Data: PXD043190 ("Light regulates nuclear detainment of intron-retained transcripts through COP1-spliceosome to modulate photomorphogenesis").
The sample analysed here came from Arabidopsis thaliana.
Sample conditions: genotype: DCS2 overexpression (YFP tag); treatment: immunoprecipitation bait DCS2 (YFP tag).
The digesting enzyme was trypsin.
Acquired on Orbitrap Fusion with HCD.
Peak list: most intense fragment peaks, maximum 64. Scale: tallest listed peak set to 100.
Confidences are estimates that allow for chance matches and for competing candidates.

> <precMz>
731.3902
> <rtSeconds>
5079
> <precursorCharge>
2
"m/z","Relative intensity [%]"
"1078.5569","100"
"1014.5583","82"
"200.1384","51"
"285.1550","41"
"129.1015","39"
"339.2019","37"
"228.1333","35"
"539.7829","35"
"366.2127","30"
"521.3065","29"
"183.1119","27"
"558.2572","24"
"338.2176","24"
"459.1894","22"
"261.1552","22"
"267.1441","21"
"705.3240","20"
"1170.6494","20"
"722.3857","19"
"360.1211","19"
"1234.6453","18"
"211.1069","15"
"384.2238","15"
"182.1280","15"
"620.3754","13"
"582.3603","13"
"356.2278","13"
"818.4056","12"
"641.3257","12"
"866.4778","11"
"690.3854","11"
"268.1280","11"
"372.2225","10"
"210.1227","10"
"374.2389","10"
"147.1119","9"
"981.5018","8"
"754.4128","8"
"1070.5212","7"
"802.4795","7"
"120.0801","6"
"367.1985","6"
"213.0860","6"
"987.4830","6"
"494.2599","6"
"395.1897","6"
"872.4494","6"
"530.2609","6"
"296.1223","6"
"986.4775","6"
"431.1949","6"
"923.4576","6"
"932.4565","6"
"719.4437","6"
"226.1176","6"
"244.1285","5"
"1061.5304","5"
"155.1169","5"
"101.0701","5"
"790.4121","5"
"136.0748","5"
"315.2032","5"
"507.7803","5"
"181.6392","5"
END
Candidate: QVGVPDM[+15.9949]VVFLNK, 0.99
Elemental formula: C66H108N16O19S
Monoisotopic mass: 1460.7697 Da
Explained intensity: 76%
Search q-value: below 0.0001
Precursor neutral mass: 1460.766 Da
Residues the ladder does not order: Q1-V2
Fragment annotation:
101.0701,a1
120.0801,immonium F
129.1015,y1-H2O
147.1119,y1
200.1384,a2
210.1227,b2-H2O
211.1069,b2-NH3
213.0860,internal-PD
228.1333,b2
244.1285,y2-NH3
261.1552,y2
267.1441,b3-H2O
268.1280,b3-NH3
285.1550,b3
356.2278,y3-H2O
360.1211,internal-PDM[+15.9949]
366.2127,b4-H2O
367.1985,b4-NH3
374.2389,y3
384.2238,b4
459.1894,internal-VPDM[+15.9949]
507.7803,y9-CH4SO²⁺
521.3065,y4
539.7829,y9²⁺
558.2572,internal-PDM[+15.9949]VV
620.3754,y5
705.3240,internal-PDM[+15.9949]VVF
719.4437,y6
722.3857,precursor-H2O²⁺
802.4795,y7-CH4SO
866.4778,y7
923.4576,b9-H2O
981.5018,y8
1014.5583,y9-CH4SO
1061.5304,y9-NH3
1070.5212,b10-H2O
1078.5569,y9
1170.6494,y11-CH4SO
1234.6453,y11